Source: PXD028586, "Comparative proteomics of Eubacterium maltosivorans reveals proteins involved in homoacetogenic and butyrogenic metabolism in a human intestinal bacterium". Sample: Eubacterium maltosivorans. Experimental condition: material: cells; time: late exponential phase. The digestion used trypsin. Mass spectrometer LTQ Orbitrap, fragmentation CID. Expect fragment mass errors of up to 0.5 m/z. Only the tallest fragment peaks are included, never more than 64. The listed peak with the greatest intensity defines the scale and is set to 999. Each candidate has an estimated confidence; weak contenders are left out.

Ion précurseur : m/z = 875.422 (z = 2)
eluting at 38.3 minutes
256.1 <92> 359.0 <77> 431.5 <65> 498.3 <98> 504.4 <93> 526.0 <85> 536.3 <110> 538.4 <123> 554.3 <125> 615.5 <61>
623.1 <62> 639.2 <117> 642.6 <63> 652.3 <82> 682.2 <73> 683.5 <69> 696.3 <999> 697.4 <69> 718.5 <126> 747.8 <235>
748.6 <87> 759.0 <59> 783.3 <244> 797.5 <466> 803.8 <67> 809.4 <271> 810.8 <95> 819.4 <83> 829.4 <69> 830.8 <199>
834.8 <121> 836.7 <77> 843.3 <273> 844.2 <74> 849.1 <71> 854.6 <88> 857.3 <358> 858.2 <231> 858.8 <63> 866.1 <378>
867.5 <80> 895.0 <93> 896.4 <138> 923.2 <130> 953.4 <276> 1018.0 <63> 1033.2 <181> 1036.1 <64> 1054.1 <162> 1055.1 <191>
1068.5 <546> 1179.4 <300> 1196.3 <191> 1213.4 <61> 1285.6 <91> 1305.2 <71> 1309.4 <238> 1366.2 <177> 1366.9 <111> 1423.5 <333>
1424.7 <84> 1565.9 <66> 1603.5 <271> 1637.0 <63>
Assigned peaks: 256.1 -> b3, 536.3 -> b7-H2O, 538.4 -> y4, 554.3 -> b7, 639.2 -> y5, 682.2 -> b8, 696.3 -> y6, 697.4 -> y6 iso1, 747.8 -> y15++, 783.3 -> y16++, 797.5 -> b9, 809.4 -> y7, 819.4 -> y17++, 854.6 -> b10, 866.1 -> p-H2O++, 896.4 -> y8, 953.4 -> y9, 1068.5 -> y10, 1179.4 -> y11-NH3, 1196.3 -> y11, 1309.4 -> y12, 1423.5 -> y14, 1424.7 -> y14 iso1, 1565.9 -> y16, 1603.5 -> b17
Proposed peptide: IAAAGGLQDGSIGTDM(+15.99)EK
How sure: firm
Modified residues: oxidation on M16
Calculated mass: 1748.8251 Da
Share of listed intensity explained: 58%
Bonds covered: 14 of 17
Source protein: phosphoenolpyruvate--glycerone phosphotransferase (CPZ25_007830, A0A4P9C6W5)
Residues: 30-47
Organism: Eubacterium maltosivorans
Precursor neutral mass: 1748.829 Da
Stretches of unproven order: D15-E17